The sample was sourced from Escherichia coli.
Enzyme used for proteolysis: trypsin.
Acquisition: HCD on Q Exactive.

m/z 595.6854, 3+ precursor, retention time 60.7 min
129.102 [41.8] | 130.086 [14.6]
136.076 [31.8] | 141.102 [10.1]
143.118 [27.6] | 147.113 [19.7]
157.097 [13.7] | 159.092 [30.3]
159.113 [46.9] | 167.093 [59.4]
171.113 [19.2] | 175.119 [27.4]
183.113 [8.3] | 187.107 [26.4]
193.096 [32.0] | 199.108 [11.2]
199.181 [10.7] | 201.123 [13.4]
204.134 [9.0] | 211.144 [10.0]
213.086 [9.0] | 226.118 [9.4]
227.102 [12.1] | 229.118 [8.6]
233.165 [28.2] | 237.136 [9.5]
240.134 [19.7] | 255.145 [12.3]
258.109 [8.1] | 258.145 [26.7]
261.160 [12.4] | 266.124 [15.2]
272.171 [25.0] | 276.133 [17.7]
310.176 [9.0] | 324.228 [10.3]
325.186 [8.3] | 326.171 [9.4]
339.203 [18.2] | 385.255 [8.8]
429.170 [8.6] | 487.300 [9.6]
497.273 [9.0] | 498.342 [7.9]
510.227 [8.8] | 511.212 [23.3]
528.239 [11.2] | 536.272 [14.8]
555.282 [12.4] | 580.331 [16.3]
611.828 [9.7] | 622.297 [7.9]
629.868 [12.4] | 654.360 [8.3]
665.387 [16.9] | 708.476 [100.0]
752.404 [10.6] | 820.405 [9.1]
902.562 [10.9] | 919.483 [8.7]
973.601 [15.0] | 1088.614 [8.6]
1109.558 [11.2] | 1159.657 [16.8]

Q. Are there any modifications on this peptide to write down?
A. Yes. To be listed: carbamidomethylation on H11.

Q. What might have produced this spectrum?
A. VGLSVAVADAH(+57.02)PLLIPR
Posterior probability: 90%
Not ruled out: none close

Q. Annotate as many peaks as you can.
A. a2 at 129.102 | b2 at 157.097 | y1 at 175.119 | int GLS-H2O at 240.134 | y2-NH3 at 255.145 | int ADA at 258.109 | int GLS at 258.145 | y2 at 272.171 | int PLL at 324.228 | b4-H2O at 339.203 | y3 at 385.255 | y8++ at 487.300 | y4 at 498.342 | y10++ at 580.331 | y11++ at 629.868 | y12++ at 665.387 | y6 at 708.476 | y7 at 902.562 | y8 at 973.601 | y9 at 1088.614 | y10 at 1159.657

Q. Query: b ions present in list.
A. b2.

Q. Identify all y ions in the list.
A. y1, y2, y3, y4, y6, y7, y8, y9, y10, y11 and y12.